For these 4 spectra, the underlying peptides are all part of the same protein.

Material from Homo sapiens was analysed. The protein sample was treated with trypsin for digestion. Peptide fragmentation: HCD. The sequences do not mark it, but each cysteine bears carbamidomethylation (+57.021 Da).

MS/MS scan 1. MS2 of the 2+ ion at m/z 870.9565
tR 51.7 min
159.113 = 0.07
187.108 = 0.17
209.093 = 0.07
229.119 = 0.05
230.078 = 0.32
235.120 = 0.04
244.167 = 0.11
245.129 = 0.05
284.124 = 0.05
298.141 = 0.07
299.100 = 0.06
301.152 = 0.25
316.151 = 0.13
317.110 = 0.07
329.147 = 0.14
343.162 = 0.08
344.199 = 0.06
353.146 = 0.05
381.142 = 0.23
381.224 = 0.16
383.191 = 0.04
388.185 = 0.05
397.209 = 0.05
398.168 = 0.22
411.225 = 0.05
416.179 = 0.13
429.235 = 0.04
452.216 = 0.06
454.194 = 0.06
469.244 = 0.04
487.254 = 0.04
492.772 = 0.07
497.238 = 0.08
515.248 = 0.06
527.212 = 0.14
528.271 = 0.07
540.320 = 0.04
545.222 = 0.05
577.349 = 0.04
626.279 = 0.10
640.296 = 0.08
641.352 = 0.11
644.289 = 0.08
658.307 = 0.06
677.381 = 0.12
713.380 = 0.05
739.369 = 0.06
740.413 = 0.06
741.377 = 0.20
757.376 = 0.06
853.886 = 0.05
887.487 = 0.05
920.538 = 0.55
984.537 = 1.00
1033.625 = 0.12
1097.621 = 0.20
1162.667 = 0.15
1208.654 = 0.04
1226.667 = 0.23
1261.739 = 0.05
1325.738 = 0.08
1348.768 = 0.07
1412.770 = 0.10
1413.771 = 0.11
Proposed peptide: GGDVSVELPFVLM[Oxidation]HPK
Confidence: 0.99
Fragment assignments:
internal VS-28	159.11
internal VS	187.11
internal VE	229.12
b3	230.08
internal HP	235.12
y2	244.17
internal PF	245.13
internal SVE-18	298.14
a4	301.15
internal SVE	316.15
b4	329.15
internal PFV	344.20
y3	381.22
a5	388.19
b5-18	398.17
b5	416.18
internal SVEL	429.24
a6	487.25
y8^2	492.77
b6-18	497.24
b6	515.25
y5-64	577.35
b7-18	626.28
y5	641.35
b7	644.29
b8-18	739.37
y6	740.41
internal PFVLM[Oxidation]H	741.38
b8	757.38
y7	887.49
y8-64	920.54
y8	984.54
y9-64	1033.63
y9	1097.62
y10-64	1162.67
y10-18	1208.65
y10	1226.67
y11-64	1261.74
y11	1325.74
y12-64	1348.77
y12	1412.77
y12 isotope	1413.77

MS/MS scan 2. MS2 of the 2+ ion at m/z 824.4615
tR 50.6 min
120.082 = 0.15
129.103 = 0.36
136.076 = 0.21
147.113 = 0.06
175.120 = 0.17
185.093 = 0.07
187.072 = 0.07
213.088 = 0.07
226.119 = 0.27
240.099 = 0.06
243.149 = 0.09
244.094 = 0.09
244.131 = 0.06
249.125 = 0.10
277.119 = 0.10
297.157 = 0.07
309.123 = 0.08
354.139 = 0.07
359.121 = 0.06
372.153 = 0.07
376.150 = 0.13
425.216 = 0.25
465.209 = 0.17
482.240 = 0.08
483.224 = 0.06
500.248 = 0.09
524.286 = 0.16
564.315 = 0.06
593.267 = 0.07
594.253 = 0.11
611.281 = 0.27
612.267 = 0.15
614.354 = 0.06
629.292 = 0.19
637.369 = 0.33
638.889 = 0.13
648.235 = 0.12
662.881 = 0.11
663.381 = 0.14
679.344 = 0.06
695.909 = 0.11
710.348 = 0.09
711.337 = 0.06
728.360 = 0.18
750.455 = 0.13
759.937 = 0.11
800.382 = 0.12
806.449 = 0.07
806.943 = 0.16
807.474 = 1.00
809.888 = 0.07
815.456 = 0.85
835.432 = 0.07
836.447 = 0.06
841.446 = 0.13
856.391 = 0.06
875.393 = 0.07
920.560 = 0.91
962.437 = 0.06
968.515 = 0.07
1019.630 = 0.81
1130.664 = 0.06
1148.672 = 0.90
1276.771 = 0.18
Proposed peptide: EGANKEVLGILVSYR
Confidence: 0.99
Fragment assignments:
immonium Y	136.08
y1	175.12
b2	187.07
b3-18	240.10
b4-18	354.14
b4	372.15
y3	425.22
b5-18	482.24
b5-17	483.22
b5	500.25
y4	524.29
b6-18	611.28
b6-17	612.27
b6	629.29
y5	637.37
y11^2	638.89
y12^2	695.91
b7-18	710.35
b7-17	711.34
b7	728.36
y6	750.46
y14^2	759.94
y7	807.47
precursor-18^2	815.46
b8	841.45
y8	920.56
y9	1019.63
y10-18	1130.66
y10	1148.67
y11	1276.77

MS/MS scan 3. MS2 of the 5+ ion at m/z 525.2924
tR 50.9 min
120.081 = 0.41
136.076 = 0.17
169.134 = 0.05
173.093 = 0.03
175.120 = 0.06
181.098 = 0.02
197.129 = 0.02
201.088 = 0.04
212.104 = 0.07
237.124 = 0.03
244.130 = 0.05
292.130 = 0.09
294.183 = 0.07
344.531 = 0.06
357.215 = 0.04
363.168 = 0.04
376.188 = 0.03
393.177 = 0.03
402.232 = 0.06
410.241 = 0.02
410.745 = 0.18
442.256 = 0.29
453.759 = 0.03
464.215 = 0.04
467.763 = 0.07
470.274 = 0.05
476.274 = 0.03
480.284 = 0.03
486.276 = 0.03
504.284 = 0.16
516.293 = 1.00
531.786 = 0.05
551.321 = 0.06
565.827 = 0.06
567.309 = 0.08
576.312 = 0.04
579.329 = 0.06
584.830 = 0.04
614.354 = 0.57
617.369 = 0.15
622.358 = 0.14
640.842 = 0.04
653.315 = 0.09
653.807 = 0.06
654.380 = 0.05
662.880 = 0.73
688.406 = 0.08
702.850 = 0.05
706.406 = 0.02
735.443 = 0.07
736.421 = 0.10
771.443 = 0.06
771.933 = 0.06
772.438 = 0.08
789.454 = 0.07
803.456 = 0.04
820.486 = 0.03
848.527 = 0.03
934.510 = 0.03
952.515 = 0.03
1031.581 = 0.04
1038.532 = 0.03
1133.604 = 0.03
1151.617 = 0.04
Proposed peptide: KDLFIATYQAFPPVPNPPRPPTR
Confidence: 0.99
Fragment assignments:
immonium F	120.08
immonium Y	136.08
internal PV-28	169.13
internal AT	173.09
y1	175.12
internal PV	197.13
internal PN	212.10
b2	244.13
internal YQ	292.13
internal PPV	294.18
y9^3	344.53
b3	357.22
internal YQA	363.17
internal DLF	376.19
internal TYQ	393.18
y7-17^2	402.23
y7^2	410.75
y12^3	442.26
internal ATYQ	464.22
y8^2	467.76
y4	470.27
b4-18	486.28
b4	504.28
y9^2	516.29
b9-18^2	531.79
y10^2	565.83
b10-18^2	567.31
b10^2	576.31
y11^2	614.35
b5	617.37
b11-18^2	640.84
y12^2	662.88
b6	688.41
y6-17	706.41
y13^2	736.42
b7-18	771.44
y14^2	771.93
y14^2 isotope	772.44
b7	789.45
y7-17	803.46
y7	820.49
b8	952.52
y9	1031.58
y20^2	1133.60
b10	1151.62

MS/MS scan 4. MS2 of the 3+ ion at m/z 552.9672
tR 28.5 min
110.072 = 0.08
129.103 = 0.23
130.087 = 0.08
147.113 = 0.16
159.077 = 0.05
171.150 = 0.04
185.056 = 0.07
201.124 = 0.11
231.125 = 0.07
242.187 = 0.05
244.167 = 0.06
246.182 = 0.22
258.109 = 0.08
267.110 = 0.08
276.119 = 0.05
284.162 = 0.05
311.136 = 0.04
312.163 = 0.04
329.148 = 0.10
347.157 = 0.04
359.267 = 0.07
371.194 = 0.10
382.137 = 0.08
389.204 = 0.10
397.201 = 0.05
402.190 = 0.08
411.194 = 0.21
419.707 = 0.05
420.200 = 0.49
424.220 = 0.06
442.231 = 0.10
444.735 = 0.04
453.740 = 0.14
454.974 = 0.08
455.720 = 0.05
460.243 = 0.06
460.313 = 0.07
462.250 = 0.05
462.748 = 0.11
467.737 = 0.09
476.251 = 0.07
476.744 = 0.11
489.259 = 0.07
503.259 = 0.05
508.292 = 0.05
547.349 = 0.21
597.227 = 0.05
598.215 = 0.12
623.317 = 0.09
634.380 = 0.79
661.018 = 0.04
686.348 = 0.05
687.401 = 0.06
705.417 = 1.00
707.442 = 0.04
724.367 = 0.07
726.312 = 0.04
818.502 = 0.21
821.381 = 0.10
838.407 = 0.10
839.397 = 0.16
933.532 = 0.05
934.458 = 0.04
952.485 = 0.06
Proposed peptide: LKHEDTN[Deamidated]LASSTIVK
Confidence: 0.99
Fragment assignments:
immonium H	110.07
y1-18	129.10
y1-17	130.09
y1	147.11
internal AS	159.08
b2	242.19
y2	246.18
internal SST-18	258.11
internal HE	267.11
internal SST	276.12
b5^2	312.16
internal ASST	347.16
y3	359.27
internal HED	382.14
internal SSTI	389.20
b7-18^2	411.19
b7^2	420.20
y4	460.31
b8-18^2	467.74
b8^2	476.74
b9-18^2	503.26
b4	508.29
y5	547.35
b5	623.32
y6	634.38
y7-18	687.40
y7	705.42
b6	724.37
y8	818.50
b7-18	821.38
b7	839.40
y9	933.53
b8	952.49

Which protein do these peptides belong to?
Beta-arrestin-2 (ARRB2, P32121).

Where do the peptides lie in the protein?
KDLFIATYQAFPPVPNPPRPPTR (78-100), LKHEDTNLASSTIVK (294-308), EGANKEVLGILVSYR (309-323), GGDVSVELPFVLMHPK (333-348).

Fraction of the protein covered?
69 of 409 residues; coverage 17%.